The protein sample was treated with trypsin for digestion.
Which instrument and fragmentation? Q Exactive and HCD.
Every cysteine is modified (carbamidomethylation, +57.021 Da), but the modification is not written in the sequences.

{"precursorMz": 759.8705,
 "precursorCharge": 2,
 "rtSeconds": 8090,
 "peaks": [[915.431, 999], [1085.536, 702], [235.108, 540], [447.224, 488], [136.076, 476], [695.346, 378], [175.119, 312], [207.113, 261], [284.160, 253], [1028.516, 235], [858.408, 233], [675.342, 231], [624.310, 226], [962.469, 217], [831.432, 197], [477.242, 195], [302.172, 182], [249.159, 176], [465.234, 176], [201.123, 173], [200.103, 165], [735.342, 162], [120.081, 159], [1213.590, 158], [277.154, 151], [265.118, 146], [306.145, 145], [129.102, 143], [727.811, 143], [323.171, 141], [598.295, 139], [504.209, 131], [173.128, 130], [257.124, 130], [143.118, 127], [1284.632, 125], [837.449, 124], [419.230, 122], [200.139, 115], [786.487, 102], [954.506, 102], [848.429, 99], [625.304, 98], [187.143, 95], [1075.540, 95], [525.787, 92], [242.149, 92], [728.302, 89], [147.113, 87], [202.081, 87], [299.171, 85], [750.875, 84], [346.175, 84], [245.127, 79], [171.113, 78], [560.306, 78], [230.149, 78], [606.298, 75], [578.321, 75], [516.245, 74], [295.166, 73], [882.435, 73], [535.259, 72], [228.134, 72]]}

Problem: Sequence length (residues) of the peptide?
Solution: The peptide has 14 residues.

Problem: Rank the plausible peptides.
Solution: YAAQGLGYAFSSQR
ID confidence: 0.99

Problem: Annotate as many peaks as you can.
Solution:
immonium F 120.08
immonium Y 136.08
int(GL-CO) 143.12
int(GL) 171.11
y1 175.12
int(AQ) 200.10
a2 207.11
int(GLG) 228.13
b2 235.11
int(AQG) 257.12
int(QGL) 299.17
b3 306.15
y4 477.24
y11-H2O++ 598.30
y5-H2O 606.30
y5 624.31
y6 695.35
y7 858.41
y8 915.43
y9 1028.52
y10 1085.54
y11 1213.59
y12 1284.63

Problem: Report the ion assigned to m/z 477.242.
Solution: Identity of m/z 477.242: y4 - the last 4 residues (SSQR), charge 1+.

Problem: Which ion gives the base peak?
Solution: For m/z 915.431, the assignment is y8: the last 8 residues (GYAFSSQR), charge 1+.

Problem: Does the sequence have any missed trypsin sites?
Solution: Missed cleavages: none.

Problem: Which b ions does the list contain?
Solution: b2 and b3.